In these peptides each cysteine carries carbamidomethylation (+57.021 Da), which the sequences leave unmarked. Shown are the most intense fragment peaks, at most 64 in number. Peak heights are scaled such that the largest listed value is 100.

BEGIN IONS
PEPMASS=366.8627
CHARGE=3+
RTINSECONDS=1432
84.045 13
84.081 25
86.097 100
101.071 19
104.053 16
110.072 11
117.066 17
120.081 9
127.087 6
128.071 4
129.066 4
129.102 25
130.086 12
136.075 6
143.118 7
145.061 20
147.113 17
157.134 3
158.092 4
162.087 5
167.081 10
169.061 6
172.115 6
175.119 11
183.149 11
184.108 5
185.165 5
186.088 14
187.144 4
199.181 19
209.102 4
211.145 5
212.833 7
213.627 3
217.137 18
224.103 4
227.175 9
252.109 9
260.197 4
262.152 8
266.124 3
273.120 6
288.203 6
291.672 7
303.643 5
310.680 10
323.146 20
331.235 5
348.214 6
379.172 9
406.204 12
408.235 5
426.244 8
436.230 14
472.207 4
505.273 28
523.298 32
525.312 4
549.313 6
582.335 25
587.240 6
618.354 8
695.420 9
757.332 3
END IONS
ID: SGQMLGGHAIK, very high, 99%
Elemental formula: C46H79N15O14S
Precursor mass error: +1.0 ppm
Share of listed intensity explained: 52%
Backbone bonds with an ion: 8 of 10
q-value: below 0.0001
What each peak is: 84.045 Imm-Q-NH3 | 84.081 Imm-K-NH3 | 86.097 Imm-L/I | 101.071 Imm-Q | 104.053 Imm-M | 110.072 Imm-H | 117.066 a2 | 129.102 y1-H2O | 130.086 y1-NH3 | 145.061 b2 | 147.113 y1 | 252.109 int GGH | 260.197 y2 | 266.124 int GHA | 273.120 b3 | 291.672 y6++ | 323.146 int GGHA | 331.235 y3 | 348.214 y7++ | 525.312 y5 | 582.335 y6 | 695.420 y7

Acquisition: Sample: Dreissena polymorpha. Enzyme used for proteolysis: trypsin. Mass spectrometer: Q Exactive.